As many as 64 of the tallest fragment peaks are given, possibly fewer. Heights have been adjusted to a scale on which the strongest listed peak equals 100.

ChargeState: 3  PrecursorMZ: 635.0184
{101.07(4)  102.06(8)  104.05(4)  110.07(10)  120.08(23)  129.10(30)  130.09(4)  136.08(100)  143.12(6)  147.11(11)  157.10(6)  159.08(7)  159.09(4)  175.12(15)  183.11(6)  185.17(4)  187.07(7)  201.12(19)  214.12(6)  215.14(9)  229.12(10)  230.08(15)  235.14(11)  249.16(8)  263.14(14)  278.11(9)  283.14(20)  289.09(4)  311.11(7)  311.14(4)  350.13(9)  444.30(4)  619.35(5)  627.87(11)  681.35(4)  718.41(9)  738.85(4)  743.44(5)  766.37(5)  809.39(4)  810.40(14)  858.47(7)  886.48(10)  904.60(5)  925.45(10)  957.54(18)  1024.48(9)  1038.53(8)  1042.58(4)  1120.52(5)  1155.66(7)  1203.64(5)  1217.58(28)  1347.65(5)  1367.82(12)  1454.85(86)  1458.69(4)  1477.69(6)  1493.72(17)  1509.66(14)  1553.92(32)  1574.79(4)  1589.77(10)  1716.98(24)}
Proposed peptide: GEYVSLVLRPTSLNAQR
Estimated confidence: confident, 99%
PTMs: none
Elemental formula: C83H139N25O26
Calculated mass: 1902.0323 Da
Error: +0.6 ppm
Explained intensity: 50%
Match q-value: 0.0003
Protein match: Replication factor A protein 3 (Tb09.211.3050, Q38DK0)
Location: 38-54
Species: Trypanosoma brucei
Neutral mass: 1902.033 Da
Residues the ladder does not order: G1-E2, P10-Q16
What each peak is:
{101.07(4) [imm(Q)]  102.06(8) [imm(E)]  104.05(4) [?]  110.07(10) [?]  120.08(23) [?]  129.10(30) [?]  130.09(4) [?]  136.08(100) [imm(Y)]  143.12(6) [?]  147.11(11) [?]  157.10(6) [?]  159.08(7) [a2]  159.09(4) [?]  175.12(15) [y1]  183.11(6) [internal SL-H2O]  185.17(4) [?]  187.07(7) [b2]  201.12(19) [internal SL]  214.12(6) [?]  215.14(9) [?]  229.12(10) [?]  230.08(15) [?]  235.14(11) [internal YV-CO]  249.16(8) [?]  263.14(14) [internal YV]  278.11(9) [?]  283.14(20) [?]  289.09(4) [?]  311.11(7) [?]  311.14(4) [?]  350.13(9) [b3]  444.30(4) [?]  619.35(5) [y11-NH3++]  627.87(11) [y11++]  681.35(4) [?]  718.41(9) [?]  738.85(4) [?]  743.44(5) [?]  766.37(5) [?]  809.39(4) [?]  810.40(14) [?]  858.47(7) [?]  886.48(10) [y8]  904.60(5) [?]  925.45(10) [?]  957.54(18) [?]  1024.48(9) [?]  1038.53(8) [?]  1042.58(4) [y9]  1120.52(5) [?]  1155.66(7) [y10]  1203.64(5) [?]  1217.58(28) [?]  1347.65(5) [?]  1367.82(12) [y12]  1454.85(86) [y13]  1458.69(4) [?]  1477.69(6) [?]  1493.72(17) [?]  1509.66(14) [?]  1553.92(32) [y14]  1574.79(4) [?]  1589.77(10) [?]  1716.98(24) [y15]}

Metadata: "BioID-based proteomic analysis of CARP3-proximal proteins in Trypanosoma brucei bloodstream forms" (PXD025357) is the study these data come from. The sample was taken from Trypanosoma brucei. Sample details: material: cells; time: bloodstream form. Proteins were digested with trypsin. MS instrument: Q Exactive. Processing: isotope clusters collapsed and converted to charge 1; other peaks left as measured.